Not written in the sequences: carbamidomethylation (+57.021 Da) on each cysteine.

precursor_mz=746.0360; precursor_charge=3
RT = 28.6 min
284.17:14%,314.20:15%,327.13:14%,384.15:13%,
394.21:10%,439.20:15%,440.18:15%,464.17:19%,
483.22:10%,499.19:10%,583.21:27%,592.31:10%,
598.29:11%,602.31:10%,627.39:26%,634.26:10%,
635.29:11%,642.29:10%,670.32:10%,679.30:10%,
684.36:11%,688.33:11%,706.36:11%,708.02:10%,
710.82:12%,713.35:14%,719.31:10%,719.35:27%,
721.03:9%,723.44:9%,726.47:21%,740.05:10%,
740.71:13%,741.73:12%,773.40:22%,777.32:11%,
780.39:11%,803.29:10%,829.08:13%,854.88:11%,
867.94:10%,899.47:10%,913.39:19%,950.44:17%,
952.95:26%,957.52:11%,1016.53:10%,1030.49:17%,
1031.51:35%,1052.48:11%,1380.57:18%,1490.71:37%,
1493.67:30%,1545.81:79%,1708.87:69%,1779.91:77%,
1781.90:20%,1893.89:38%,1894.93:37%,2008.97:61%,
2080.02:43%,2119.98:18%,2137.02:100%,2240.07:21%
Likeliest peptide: VGANDAYGQYDENLVQRVPK - very strong
Modified residues: none | Theoretical neutral mass: 2235.0920 Da | Precursor error: -2.6 ppm | Backbone bonds with an ion: 10 of 19 | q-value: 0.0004 | Taxon: Escherichia coli | Specificity: one end was not made by the enzyme | Residues whose order the peaks leave open: G8-L14, Q16-R17, V18-K20
Annotated peaks:
284.17:14% ?,314.20:15% y_5^2,327.13:14% ?,384.15:13% ?,
394.21:10% ?,439.20:15% b_5-H2O,440.18:15% b_5-NH3,464.17:19% ?,
483.22:10% ?,499.19:10% ?,583.21:27% ?,592.31:10% ?,
598.29:11% ?,602.31:10% ?,627.39:26% y_5,634.26:10% ?,
635.29:11% ?,642.29:10% ?,670.32:10% ?,679.30:10% ?,
684.36:11% ?,688.33:11% ?,706.36:11% ?,708.02:10% ?,
710.82:12% ?,713.35:14% ?,719.31:10% ?,719.35:27% ?,
721.03:9% ?,723.44:9% ?,726.47:21% y_6,740.05:10% parent-H2O^3,
740.71:13% ?,741.73:12% ?,773.40:22% y_13^2,777.32:11% ?,
780.39:11% ?,803.29:10% ?,829.08:13% ?,854.88:11% ?,
867.94:10% ?,899.47:10% ?,913.39:19% ?,950.44:17% ?,
952.95:26% ?,957.52:11% ?,1016.53:10% ?,1030.49:17% ?,
1031.51:35% y_18-H2O^2,1052.48:11% ?,1380.57:18% ?,1490.71:37% ?,
1493.67:30% ?,1545.81:79% y_13,1708.87:69% y_14,1779.91:77% y_15,
1781.90:20% ?,1893.89:38% b_17,1894.93:37% y_16,2008.97:61% y_17,
2080.02:43% y_18,2119.98:18% y_19-NH3,2137.02:100% y_19,2240.07:21% ?

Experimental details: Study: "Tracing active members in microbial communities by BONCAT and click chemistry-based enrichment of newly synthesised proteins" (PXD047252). The study's record names Saccharomyces cerevisiae and Escherichia coli str. K-12 substr. W3110. Sample conditions: extract: newly synthesised protein eluate (amino acid-blocked streptavidin beads). Peptides were generated by digestion with trypsin. Instrument: Bruker Daltonics timsTOF series.